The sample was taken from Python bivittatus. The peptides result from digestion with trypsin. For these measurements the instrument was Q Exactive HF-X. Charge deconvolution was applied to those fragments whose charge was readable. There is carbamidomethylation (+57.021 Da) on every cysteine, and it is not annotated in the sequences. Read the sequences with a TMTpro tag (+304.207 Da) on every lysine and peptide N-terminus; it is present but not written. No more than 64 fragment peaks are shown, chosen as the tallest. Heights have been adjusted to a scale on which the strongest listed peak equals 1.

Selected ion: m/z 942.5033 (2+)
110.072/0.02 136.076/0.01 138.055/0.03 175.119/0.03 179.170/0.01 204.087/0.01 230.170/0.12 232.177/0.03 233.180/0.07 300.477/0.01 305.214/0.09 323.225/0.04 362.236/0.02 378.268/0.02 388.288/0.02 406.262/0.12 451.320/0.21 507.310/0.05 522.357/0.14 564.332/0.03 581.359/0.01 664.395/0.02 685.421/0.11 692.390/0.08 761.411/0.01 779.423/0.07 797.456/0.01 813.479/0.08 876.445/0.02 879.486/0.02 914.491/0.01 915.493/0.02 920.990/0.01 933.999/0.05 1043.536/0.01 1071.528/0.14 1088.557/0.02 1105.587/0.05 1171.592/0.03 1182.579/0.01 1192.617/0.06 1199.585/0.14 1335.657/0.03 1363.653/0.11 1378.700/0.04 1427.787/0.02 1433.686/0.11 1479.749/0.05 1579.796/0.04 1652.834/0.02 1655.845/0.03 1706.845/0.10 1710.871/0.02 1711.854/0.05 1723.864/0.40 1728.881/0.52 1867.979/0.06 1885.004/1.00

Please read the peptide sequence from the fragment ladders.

Precursor neutral mass is 1882.992 Da (m/z 942.5033, charge state 2+).

The y ladder begins at 19.018 (water plus a proton) and is read from the C-terminus:
y1 451.320: +432.302 = K(+304.21)
y2 522.357: +71.037 = A
y3 685.421: +163.064 = Y
y4 813.479: +128.058 = Q
y6 1105.587: +292.108 = a gap that may be E + Y (this step gives no order)
y7 1192.617: +87.030 = S
Whole peptide (MH+) minus the last y ion: 691.38 = residues not identified by this step

We read the b series from the N-terminus, starting from a proton (1.007):
b1 406.262: +405.255 = T with the terminal +304.21
b2 507.310: +101.048 = T
b3 564.332: +57.022 = G
b4 692.390: +128.058 = Q
b5 779.423: +87.033 = S
b7 1071.528: +292.105 = a gap that may be E + Y (this step gives no order)
b8 1199.585: +128.057 = Q
b10 1433.686: +234.101 = a gap that may be A + Y, or F + S, or H + P (this step gives no order)
Step from the final b ion to the whole peptide (MH+ - H2O): 432.30 = K(+304.21)

Partial sequence: TTGQS[gap 292.105]QYAK.

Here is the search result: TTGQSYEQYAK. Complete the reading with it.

292.105: YE, 292.106 by calculation
Whole peptide: calculated 1882.992 Da, measured 1882.992.

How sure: very strong
Explained peaks: {"451.320": "y1", "1199.585": "b8", "1071.528": "b7", "522.357": "y2", "406.262": "b1", "685.421": "y3", "1433.686": "b10", "305.214": "tag ion", "813.479": "y4", "692.390": "b4", "779.423": "b5", "1192.617": "y7", "507.310": "b2", "1105.587": "y6", "933.999": "p-NH3++", "564.332": "b3", "1171.592": "a8", "378.268": "a1", "1088.557": "y6-NH3", "664.395": "a4", "761.411": "b5-H2O", "136.076": "Imm-Y", "1043.536": "a7"}